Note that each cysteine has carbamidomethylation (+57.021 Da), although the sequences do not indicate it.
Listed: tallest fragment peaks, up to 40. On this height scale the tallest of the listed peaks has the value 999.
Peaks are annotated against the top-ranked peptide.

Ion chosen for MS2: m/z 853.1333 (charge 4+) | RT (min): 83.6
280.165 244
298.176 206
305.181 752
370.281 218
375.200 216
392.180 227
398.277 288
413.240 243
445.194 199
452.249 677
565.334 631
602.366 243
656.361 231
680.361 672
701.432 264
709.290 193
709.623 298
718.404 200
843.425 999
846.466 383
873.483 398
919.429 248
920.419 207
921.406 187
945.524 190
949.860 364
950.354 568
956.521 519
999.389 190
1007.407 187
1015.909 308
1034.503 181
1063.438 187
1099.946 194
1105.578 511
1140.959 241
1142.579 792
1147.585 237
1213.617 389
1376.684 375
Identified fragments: 305.181 -> y(3), 452.249 -> y(4), 565.334 -> y(5), 680.361 -> y(6), 843.425 -> y(7), 1142.579 -> y(10), 1213.617 -> y(11), 1015.909 -> y(18)²⁺, 1140.959 -> y(20)²⁺, 398.277 -> b(4), 602.366 -> b(6), 701.432 -> b(7), 873.483 -> b(9), 1063.438 -> b(19)²⁺, 1007.407 -> y(18)-NH3²⁺, 370.281 -> a(4), 375.200 -> AVFG internal, 392.180 -> LYD internal
Best candidate: KVAVFGVGDQQSYGDNFCDAAGELYDLFSAK with a potassium ion in place of a proton (+37.956 Da) (unlocalised) (high, 90%)
Source protein: Flavodoxin-like domain-containing protein (PTTT1_LOCUS35102, A0A8J9X989) | Protein positions: 120-150 | Precursor neutral mass: 3408.504 Da

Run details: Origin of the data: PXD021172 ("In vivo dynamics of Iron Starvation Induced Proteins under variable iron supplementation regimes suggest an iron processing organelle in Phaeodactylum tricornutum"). Species sampled: Phaeodactylum tricornutum. Conditions of this sample: material: cells. Protein cleavage by trypsin. The mass spectrometer used for acquisition was Q Exactive Plus.